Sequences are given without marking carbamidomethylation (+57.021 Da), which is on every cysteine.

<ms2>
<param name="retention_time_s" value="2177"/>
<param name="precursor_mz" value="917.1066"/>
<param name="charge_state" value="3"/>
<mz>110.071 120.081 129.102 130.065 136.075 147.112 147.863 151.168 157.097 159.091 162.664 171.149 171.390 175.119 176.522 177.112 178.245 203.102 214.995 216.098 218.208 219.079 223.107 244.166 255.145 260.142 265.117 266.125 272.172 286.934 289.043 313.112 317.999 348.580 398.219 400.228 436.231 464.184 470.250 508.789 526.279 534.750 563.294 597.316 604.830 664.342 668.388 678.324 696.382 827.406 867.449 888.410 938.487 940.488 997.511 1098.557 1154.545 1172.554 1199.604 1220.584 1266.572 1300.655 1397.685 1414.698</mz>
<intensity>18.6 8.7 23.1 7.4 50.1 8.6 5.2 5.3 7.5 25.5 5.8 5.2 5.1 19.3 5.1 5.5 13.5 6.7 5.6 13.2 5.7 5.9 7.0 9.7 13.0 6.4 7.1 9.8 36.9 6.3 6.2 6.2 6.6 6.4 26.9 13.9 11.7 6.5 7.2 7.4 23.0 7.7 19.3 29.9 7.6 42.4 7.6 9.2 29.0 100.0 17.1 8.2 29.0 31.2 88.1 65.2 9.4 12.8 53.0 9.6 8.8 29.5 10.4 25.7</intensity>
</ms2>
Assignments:
| m/z | ion |
|---|---|
| 175.119 | y1 +R |
| 272.172 | y2 +P |
| 400.228 | y3 +Q |
| 563.294 | y4 +Y |
| 664.342 | y5 +T |
| 827.406 | y6 +Y |
| 940.488 | y7 +I |
| 997.511 | y8 +G |
| 1098.557 | y9 +T |
| 1199.604 | y10 +T |
| 1300.655 | y11 +T |
| 1414.698 | y12 +N |
| 398.219 | b3 +LFH |
| 526.279 | b4 +Q |
| 597.316 | b5 +A |
| 696.382 | b6 +V |
| 867.449 | b8 +GN |
| 938.487 | b9 +A |
| 1172.554 | b11 +M[+15.9949]S |
| 255.145 | y2-NH3 |
| 534.750 | b10-NH3 2+ |
| 1154.545 | b11-H2O |
| 668.388 | a6 |
| 129.102 | int(VG-CO) |
| 157.097 | int(VG) |
| 203.102 | int(TT) |
| 216.098 | int(NT) |
| 219.079 | int(AM[+15.9949]) |
| 265.117 | int(YT) |
| 266.125 | int(HQ) |
| 436.231 | int(HQAV) |
| 110.071 | immonium H |
| 120.081 | immonium F |
| 136.075 | immonium Y |
Candidate peptides:
#1 LFHQAVGNAM[+15.9949]SYNTTTGIYTYQPR (confidence 0.99)
Mods: oxidation on M10 | Molecular formula: C122H181N33O38S | Calculated mass: 2748.2966 Da | Matched intensity: 79% | Cleavages seen: 19 of 23 | Order not shown by the fragments: L1-H3, G7-N8, M10-S11

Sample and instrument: The origin of the sample is Prevotella intermedia ATCC 25611 = DSM 20706. Recorded for this sample: strain: ATCC 25611; medium: brain-heart infusion and tryptic soy broth with hemin, vitamin K and cysteine; time: 24 h growth. Enzyme: trypsin. Spectra were acquired on Orbitrap Fusion Lumos.